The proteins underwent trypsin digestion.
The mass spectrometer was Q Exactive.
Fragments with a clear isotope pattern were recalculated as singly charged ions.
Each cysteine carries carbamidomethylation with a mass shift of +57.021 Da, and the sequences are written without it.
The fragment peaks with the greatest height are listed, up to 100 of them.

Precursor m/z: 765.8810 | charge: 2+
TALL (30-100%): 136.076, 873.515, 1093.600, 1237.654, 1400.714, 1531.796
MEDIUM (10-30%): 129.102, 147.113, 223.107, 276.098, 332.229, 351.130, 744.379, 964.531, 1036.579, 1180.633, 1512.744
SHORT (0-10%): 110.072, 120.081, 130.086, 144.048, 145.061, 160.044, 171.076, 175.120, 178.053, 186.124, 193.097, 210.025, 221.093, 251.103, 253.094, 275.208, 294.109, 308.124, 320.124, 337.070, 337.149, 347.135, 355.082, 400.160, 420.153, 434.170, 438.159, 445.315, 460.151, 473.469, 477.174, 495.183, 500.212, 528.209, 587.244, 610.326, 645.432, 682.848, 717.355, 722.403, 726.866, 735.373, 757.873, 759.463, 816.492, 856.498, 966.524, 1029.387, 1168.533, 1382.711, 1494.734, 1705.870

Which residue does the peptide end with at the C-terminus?
It is lysine (K).

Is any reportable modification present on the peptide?
Yes. To report: carbamylation on the N-terminus.

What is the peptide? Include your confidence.
(+43.01)-SYGSGYGGNSLLGKK
Probability correct: 90%
Competing matches: none found

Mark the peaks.
y13 at 1237.654, y9 at 873.515, immonium Y at 136.076, y14 at 1400.714, y11 at 1093.600, y12 at 1180.633, b3 at 351.130, y10 at 1036.579, y3 at 332.229, b2-H2O at 276.098, y1 at 147.113, y1-H2O at 129.102, b5-H2O at 477.174, y4 at 445.315, y8 at 816.492, b2 at 294.109, y14-H2O at 1382.711, internal-YGS at 308.124, internal-GK at 186.124, y6 at 645.432, y1-NH3 at 130.086, internal-YG at 221.093, y2 at 275.208, y13-H2O^2+ at 610.326, b4-H2O at 420.153, internal-YG-CO at 193.097, b4 at 438.159, b5 at 495.183, internal-GS at 145.061

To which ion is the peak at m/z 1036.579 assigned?
m/z 1036.579 is labelled y10, which refers to the last 10 residues (YGGNSLLGKK), charge 1+.

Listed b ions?
b2, b3, b4 and b5.

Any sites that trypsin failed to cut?
1, C-terminal to K14.